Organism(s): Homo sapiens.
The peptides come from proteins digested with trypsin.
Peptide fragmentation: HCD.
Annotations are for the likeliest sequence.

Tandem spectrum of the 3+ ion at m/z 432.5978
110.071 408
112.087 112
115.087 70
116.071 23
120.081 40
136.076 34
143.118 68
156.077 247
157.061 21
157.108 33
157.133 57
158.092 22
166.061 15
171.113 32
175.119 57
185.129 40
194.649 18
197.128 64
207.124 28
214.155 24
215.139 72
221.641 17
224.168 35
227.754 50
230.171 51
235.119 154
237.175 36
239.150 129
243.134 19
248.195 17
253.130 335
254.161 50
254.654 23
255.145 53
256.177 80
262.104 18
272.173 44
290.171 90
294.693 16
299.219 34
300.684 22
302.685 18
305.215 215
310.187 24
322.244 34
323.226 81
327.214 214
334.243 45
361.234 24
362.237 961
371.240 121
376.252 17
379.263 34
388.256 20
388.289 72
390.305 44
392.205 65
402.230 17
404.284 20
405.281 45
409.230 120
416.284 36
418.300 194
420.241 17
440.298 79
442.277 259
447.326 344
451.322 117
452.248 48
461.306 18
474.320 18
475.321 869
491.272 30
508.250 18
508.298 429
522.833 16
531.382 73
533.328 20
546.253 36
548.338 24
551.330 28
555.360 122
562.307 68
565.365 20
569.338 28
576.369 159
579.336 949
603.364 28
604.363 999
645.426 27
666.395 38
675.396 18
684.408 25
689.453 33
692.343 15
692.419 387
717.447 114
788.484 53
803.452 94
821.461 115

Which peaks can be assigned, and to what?
  110.071 Imm-H
  112.087 Imm-R-NH3
  143.118 internal AV-CO
  156.077 y1
  157.133 internal LA-CO
  171.113 internal AV
  185.129 internal LA
  215.139 internal IE-CO
  235.119 y2-H2O
  243.134 internal IE
  253.130 y2
  254.161 internal RP
  254.654 y4^2+
  256.177 internal VR
  290.171 y5^2+
  305.215 whole tag
  327.214 internal AVR
  334.243 a1
  362.237 b1
  392.205 y3-NH3
  402.230 y7-H2O^2+
  409.230 y3
  440.298 internal LAVR
  447.326 a2
  475.321 b2
  491.272 y4-NH3
  508.298 y4
  562.307 y5-NH3
  576.369 a3
  579.336 y5
  604.363 b3
  675.396 y6-NH3
  689.453 a4
  692.419 y6
  717.447 b4
  788.484 b5
  803.452 y7-H2O
  821.461 y7

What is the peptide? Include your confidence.
1) [TMTpro]-GIELAVRPH	0.99

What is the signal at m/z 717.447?
The ion at m/z 717.447 is b4, corresponding to the first 4 residues (GIEL), charge 1+.

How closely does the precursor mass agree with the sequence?
The computed m/z is 432.5967; the error is therefore +2.6 ppm.